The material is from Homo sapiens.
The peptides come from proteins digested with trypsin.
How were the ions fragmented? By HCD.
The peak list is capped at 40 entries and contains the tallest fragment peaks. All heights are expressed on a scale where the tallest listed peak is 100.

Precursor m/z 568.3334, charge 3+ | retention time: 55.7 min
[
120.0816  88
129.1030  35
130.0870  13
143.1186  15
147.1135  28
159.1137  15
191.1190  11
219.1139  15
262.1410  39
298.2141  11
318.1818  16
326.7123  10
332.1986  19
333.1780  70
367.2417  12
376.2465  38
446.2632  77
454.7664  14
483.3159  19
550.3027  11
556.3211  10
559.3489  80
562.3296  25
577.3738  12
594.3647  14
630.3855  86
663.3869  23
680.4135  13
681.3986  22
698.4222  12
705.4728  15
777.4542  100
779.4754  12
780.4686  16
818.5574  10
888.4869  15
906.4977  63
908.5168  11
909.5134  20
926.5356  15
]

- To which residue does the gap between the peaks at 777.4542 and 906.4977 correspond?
  The separation is 129.0435, consistent with glutamate (E) at residue mass 129.0426.

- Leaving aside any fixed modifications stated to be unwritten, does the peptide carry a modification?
  Negative.

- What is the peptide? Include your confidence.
  QALKGLSVEFALLADK
Confidence: 0.99

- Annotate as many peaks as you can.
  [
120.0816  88 imm F
129.1030  35 y1-H2O
130.0870  13 y1-NH3
143.1186  15 ?
147.1135  28 y1
159.1137  15 ?
191.1190  11 int. FA-CO
219.1139  15 int. FA
262.1410  39 y2
298.2141  11 int. ALL
318.1818  16 ?
326.7123  10 ?
332.1986  19 int. FAL
333.1780  70 y3
367.2417  12 ?
376.2465  38 ?
446.2632  77 y4
454.7664  14 b9-H2O^2
483.3159  19 ?
550.3027  11 ?
556.3211  10 ?
559.3489  80 y5
562.3296  25 precursor-H2O^3
577.3738  12 ?
594.3647  14 b6-NH3
630.3855  86 y6
663.3869  23 ?
680.4135  13 b7-H2O
681.3986  22 b7-NH3
698.4222  12 b7
705.4728  15 ?
777.4542  100 y7
779.4754  12 b8-H2O
780.4686  16 b8-NH3
818.5574  10 ?
888.4869  15 y8-H2O
906.4977  63 y8
908.5168  11 b9-H2O
909.5134  20 b9-NH3
926.5356  15 b9
]

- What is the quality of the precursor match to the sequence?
  The expected m/z is 568.3295, making the error +6.9 ppm.